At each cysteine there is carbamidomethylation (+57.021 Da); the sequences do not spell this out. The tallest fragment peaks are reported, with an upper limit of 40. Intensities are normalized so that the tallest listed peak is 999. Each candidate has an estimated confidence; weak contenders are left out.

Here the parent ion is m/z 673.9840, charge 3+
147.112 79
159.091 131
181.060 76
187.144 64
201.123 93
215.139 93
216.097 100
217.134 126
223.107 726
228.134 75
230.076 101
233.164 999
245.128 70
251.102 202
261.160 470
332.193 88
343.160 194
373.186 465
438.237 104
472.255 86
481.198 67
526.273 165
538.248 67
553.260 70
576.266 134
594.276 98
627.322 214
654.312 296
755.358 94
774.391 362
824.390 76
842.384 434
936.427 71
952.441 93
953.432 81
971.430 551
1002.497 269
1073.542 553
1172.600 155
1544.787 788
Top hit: SYETLLNDIESTTDGSFK
How sure: firm
Mods: none
Calculated monoisotopic mass: 2018.9320 Da
Matched intensity: 35%
Bonds covered: 11 of 17
Species: Caenorhabditis elegans
Precursor neutral mass: 2018.930 Da
Peptide ends: one end was not made by the enzyme
Order not fixed by the main ion series: S1-Y2, E3-T4, L6-D8, G15-F17
Fragment ions:
147.112 79 y1
159.091 131 none
181.060 76 none
187.144 64 none
201.123 93 none
215.139 93 none
216.097 100 none
217.134 126 none
223.107 726 a2
228.134 75 none
230.076 101 none
233.164 999 none
245.128 70 none
251.102 202 b2
261.160 470 none
332.193 88 none
343.160 194 int LND
373.186 465 none
438.237 104 y4
472.255 86 none
481.198 67 b4
526.273 165 none
538.248 67 none
553.260 70 y5
576.266 134 b5-H2O
594.276 98 b5
627.322 214 none
654.312 296 y6
755.358 94 y7
774.391 362 none
824.390 76 none
842.384 434 y8
936.427 71 b8
952.441 93 none
953.432 81 none
971.430 551 y9
1002.497 269 none
1073.542 553 none
1172.600 155 none
1544.787 788 none

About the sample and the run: Sample from Caenorhabditis elegans. The sample: material: whole worm lysate, RNA bait pulldown; time: gravid adult; medium: NGM plates with E. coli HB101. Digest: trypsin. Acquisition was done on Q Exactive. Fragments with a clear isotope pattern were recalculated as singly charged ions.